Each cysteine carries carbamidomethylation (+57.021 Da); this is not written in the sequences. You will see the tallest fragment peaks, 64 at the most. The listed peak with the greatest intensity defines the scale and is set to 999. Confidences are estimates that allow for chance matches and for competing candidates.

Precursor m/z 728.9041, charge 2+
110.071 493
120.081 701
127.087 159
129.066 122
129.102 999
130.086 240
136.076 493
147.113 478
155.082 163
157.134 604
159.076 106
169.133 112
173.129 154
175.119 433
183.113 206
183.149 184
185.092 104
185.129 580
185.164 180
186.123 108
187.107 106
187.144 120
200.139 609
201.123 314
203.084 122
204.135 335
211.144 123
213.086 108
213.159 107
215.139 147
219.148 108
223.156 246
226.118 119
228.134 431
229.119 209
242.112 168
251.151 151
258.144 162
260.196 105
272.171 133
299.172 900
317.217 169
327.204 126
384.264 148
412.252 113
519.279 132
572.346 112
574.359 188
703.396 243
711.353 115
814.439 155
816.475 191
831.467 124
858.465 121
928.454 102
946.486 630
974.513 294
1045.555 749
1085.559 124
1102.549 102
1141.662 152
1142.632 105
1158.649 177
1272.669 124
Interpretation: ALNIVDQEGSLLGK (99%)
Calculated mass: 1455.7933 Da; Backbone bonds with an ion: 10 of 13; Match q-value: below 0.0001; Protein's organism: Homo sapiens; Precursor neutral mass: 1455.794 Da
Peak identities: {"129.102": "y1-H2O", "299.172": "b3", "1045.555": "y10", "946.486": "y9", "157.134": "a2", "185.129": "b2", "147.113": "y1", "204.135": "y2", "703.396": "y7", "130.086": "y1-NH3", "574.359": "y6", "1158.649": "y11", "317.217": "y3", "258.144": "int. GSL", "814.439": "y8-NH3", "384.264": "a4", "327.204": "int. NIV", "831.467": "y8", "1272.669": "y12", "412.252": "b4", "186.123": "y2-H2O", "187.107": "y2-NH3"}

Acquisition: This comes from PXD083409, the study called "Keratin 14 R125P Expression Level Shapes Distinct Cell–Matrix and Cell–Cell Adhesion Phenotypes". The sample comes from Homo sapiens. Recorded for this sample: material: integrin adhesion complexes from keratinocytes; time: 72 h culture; extract: DTBP-crosslinked integrin adhesion complex isolation, in-gel trypsin digestion. Protein cleavage by trypsin. Instrument = Q Exactive HF.